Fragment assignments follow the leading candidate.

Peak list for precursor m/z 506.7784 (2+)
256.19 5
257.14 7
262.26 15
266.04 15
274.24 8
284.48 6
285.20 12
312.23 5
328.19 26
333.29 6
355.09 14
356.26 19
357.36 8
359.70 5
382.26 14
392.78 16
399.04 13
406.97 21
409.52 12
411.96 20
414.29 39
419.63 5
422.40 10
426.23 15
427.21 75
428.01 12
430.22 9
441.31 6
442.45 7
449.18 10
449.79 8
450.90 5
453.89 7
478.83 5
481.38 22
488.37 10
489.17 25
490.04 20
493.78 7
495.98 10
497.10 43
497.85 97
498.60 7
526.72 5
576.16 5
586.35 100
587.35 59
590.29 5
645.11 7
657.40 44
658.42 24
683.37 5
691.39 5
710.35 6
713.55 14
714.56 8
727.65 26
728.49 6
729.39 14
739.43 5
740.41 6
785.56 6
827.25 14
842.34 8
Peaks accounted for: y6 = 586.35; p-H2O 2+ = 497.85; b6 = 427.21; y7 = 657.40; a5 = 328.19; y5 = 489.17; y7 isotope = 658.42; b5 = 356.26; b4 = 285.20; y3 = 274.24; y9 = 785.56; y8-H2O = 710.35; b9 = 739.43; y3-H2O = 256.19
Top hit: VAGGAAPSKPAS
Certainty: secure
Modified residues: none | Molecular formula: C43H73N13O15 | Precursor error: +7.2 ppm | Backbone bonds with an ion: 6 of 11 | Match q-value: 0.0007 | Source protein: Nucleolar and coiled-body phosphoprotein 1 (NOLC1, Q14978) | Location: 497-508 | Protein's organism: Homo sapiens | Precursor neutral mass: 1011.542 Da | Termini: one end was not made by the enzyme | Residues the ladder does not order: V1-G3, S8-K9, P10-S12

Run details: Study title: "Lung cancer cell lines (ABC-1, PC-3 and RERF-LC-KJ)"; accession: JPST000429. This sample is of Homo sapiens origin. Whole-cell proteome, label-free LC-MS/MS on an LTQ Orbitrap; samples apparently fractionated before analysis. Conditions of this sample: strain: RERF-LC-KJ; material: cells; health: lung adenocarcinoma. The protein sample was treated with trypsin for digestion. Precursors were fragmented using CID; instrument: LTQ Orbitrap. Fragments were measured at unit resolution, so match them within 0.5 m/z.